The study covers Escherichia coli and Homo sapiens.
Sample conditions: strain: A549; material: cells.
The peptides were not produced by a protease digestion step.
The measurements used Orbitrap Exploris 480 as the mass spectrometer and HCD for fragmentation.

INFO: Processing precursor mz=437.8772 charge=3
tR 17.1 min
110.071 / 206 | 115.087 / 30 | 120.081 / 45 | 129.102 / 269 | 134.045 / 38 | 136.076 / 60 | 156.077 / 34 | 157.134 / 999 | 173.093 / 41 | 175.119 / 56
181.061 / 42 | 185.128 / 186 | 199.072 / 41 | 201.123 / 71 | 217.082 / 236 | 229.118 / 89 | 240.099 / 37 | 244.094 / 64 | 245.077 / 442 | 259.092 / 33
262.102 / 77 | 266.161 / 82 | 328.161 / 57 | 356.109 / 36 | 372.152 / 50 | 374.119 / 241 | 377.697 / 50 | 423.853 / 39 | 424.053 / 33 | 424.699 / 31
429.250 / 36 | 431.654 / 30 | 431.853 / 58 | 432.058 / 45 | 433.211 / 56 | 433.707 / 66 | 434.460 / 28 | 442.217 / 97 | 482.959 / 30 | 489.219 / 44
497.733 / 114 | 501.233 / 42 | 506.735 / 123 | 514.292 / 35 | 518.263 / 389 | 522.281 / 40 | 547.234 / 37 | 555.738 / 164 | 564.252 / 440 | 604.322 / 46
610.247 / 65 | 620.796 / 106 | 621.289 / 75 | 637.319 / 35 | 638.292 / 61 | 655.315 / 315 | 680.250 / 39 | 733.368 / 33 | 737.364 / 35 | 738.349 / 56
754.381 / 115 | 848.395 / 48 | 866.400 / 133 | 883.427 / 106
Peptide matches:
- ALDEEVHKQQD: very strong
Mods: none; Formula: C54H86N16O22; Theoretical neutral mass: 1310.6103 Da; Share of listed intensity explained: 75%; Bonds covered: 9 of 10; Organism: Homo sapiens
Peak annotations: 134.045 = y1; 262.102 = y2; 518.263 = y4; 655.315 = y5; 328.161 = y5++; 754.381 = y6; 377.697 = y6++; 883.427 = y7; 442.217 = y7++; 506.735 = y8++; 564.252 = y9++; 620.796 = y10++; 185.128 = b2; 244.094 = y2-H2O; 245.077 = y2-NH3; 372.152 = y3-H2O; 501.233 = y4-NH3; 638.292 = y5-NH3; 737.364 = y6-NH3; 866.400 = y7-NH3; 433.211 = y7-H2O++; 433.707 = y7-NH3++; 497.733 = y8-H2O++; 555.738 = y9-NH3++; 157.134 = a2; 201.123 = internal LD-CO; 229.118 = internal LD; 259.092 = internal EE; 266.161 = internal HK; 356.109 = internal DEE-H2O; 374.119 = internal DEE; 522.281 = internal HKQQ; 110.071 = imm. H